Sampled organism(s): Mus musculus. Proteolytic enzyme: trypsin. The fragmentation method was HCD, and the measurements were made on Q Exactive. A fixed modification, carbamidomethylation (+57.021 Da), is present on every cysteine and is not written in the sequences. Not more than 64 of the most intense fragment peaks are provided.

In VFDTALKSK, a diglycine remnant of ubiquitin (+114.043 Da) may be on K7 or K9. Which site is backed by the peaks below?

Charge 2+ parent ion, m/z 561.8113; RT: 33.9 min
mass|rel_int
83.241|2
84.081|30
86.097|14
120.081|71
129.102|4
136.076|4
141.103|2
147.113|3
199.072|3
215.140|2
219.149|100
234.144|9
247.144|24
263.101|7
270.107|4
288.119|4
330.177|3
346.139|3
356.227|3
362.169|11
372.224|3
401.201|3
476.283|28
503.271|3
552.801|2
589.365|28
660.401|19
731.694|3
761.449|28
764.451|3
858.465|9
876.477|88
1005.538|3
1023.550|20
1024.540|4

Modification at K7 explains y1 at 147.113 and y2 at 234.144; modification at K9 does not. The modification resides on K7; written in full, VFDTALK[GG]SK.

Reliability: high
Fragment ions: 219.149 [a2]; 876.477 [y7]; 120.081 [imm. F]; 84.081 [imm. K-17]; 761.449 [y6]; 589.365 [y4]; 476.283 [y3]; 247.144 [b2]; 1023.550 [y8]; 660.401 [y5]; 86.097 [imm. L/I]; 362.169 [b3]; 858.465 [y7-18]; 234.144 [y2]; 263.101 [internal FD]; 129.102 [y1-18]; 270.107 [internal DTA-18]; 288.119 [internal DTA]; 503.271 [y8-18(2+)]; 330.177 [internal K[GG]S]; 1005.538 [y8-18]; 356.227 [internal LK[GG]]; 147.113 [y1]; 401.201 [internal DTAL]; 372.224 [y6-18(2+)]; 552.801 [precursor-18(2+)]